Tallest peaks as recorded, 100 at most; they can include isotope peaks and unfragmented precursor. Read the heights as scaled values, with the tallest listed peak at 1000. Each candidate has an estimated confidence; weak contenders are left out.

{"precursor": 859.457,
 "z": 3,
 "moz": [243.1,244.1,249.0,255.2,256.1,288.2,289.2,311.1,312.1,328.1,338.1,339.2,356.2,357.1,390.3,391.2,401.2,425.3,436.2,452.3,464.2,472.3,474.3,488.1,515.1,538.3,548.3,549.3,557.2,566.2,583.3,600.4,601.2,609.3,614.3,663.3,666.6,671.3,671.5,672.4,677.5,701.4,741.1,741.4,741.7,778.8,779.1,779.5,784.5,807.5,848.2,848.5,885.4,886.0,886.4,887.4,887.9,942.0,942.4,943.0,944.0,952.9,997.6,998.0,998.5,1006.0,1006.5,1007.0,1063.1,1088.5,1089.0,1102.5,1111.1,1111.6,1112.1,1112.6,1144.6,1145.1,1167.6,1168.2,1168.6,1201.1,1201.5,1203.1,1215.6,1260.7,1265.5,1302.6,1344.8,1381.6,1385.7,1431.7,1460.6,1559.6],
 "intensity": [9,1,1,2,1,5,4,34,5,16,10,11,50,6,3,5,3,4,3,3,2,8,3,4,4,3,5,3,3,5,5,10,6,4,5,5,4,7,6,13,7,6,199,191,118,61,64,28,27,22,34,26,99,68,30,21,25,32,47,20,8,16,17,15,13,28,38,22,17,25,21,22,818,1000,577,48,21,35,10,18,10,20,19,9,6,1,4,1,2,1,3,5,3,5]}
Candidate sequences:
  GNALPIQLPIGAEDQFHGVIDLMK (60%)
  none of these (40%)
Peak labels:
- 356.2: b4
- 357.1: b4 isotope
- 741.1: y20 3+
- 778.8: y21 3+
- 779.5: a8
- 807.5: b8
- 885.4: y16 2+
- 942.4: y17 2+
- 1006.5: y18 2+
- 1111.6: y20 2+

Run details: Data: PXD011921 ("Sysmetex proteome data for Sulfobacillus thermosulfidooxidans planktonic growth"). Recorded for this sample: organism: Sulfobacillus thermosulfidooxidans; strain: DSM 9293; genome: GCF_900176145.1; material: planktonic cells. The peptides result from digestion with trypsin. Instrument of acquisition: LTQ Orbitrap Elite. Fragment tolerance: 0.5 m/z.